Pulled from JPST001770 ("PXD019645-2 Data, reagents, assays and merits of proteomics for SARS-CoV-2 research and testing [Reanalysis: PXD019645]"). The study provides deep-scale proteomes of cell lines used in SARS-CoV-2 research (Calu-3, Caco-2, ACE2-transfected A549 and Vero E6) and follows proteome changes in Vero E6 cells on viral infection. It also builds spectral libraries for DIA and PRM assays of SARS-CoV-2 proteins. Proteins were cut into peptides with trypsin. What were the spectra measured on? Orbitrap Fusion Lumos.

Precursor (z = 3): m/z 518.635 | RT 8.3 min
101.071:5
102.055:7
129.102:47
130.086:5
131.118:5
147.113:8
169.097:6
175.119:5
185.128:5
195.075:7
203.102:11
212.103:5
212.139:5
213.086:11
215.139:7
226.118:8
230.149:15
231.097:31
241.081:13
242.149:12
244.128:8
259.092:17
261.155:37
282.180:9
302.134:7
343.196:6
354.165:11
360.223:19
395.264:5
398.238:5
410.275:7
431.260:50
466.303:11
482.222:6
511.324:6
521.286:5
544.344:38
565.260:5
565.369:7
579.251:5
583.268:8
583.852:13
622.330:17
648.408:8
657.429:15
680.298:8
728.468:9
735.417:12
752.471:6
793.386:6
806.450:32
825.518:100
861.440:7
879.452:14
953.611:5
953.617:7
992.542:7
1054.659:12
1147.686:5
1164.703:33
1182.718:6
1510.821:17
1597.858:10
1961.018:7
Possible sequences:
1) EELQTKPALLAVNK, 0.99
Elemental formula: C69H120N18O22
Monoisotopic mass: 1552.8825 Da
Precursor neutral mass: 1552.883 Da
Marked peaks:
imm Q: 101.07
a1: 102.06
y1-H2O: 129.10
y1-NH3: 130.09
y1: 147.11
PA internal: 169.10
AL internal: 185.13
TK-H2O internal: 212.14
TK internal: 230.15
a2: 231.10
b2-H2O: 241.08
LQ internal: 242.15
y2-NH3: 244.13
b2: 259.09
y2: 261.16
PAL internal: 282.18
y3-NH3: 343.20
b3-H2O: 354.17
y3: 360.22
PALL internal: 395.26
TKPA internal: 398.24
KPAL internal: 410.28
y4: 431.26
PALLA internal: 466.30
b4-H2O: 482.22
y5: 544.34
PALLAV internal: 565.37
b5-H2O: 583.27
y12++: 648.41
y6: 657.43
y7: 728.47
y8: 825.52
b8-H2O: 879.45
y9: 953.62
b9-H2O: 992.54
y10: 1054.66
y11-H2O: 1164.70
y11: 1182.72